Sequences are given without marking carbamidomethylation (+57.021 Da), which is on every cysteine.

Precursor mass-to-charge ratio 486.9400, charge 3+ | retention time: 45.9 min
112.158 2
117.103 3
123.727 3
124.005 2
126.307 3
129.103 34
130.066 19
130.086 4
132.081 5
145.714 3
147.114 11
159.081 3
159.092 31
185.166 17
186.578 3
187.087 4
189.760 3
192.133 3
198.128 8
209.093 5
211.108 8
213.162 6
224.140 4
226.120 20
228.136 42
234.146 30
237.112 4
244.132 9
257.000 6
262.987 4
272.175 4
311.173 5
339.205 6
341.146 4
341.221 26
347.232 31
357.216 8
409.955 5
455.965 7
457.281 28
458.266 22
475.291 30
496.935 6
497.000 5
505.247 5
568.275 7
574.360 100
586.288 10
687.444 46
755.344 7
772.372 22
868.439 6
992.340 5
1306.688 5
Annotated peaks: y_1 = 147.11; y_2 = 234.15; y_3 = 347.23; y_4 = 475.29; y_5 = 574.36; y_6 = 687.44; b_2 = 244.13; b_3 = 357.22; b_5 = 586.29; b_6 = 772.37; y_1-18 = 129.10; y_1-17 = 130.09; y_4-18 = 457.28; y_4-17 = 458.27; b_2-18 = 226.12; b_3-18 = 339.21; b_5-18 = 568.28; b_6-17 = 755.34; int IV-28 = 185.17; int IV = 213.16; int VQ = 228.14; int IVQ = 341.22; Imm-W = 159.09
Sequence: DKIN(+0.98)NWIVQLSK (70%) or DKINN(+0.98)WIVQLSK (30%)
The fragments leave the site open.
Precursor neutral mass: 1457.798 Da

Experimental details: Sample organism: Homo sapiens. The proteins had been digested by trypsin. Fragmentation mode: HCD.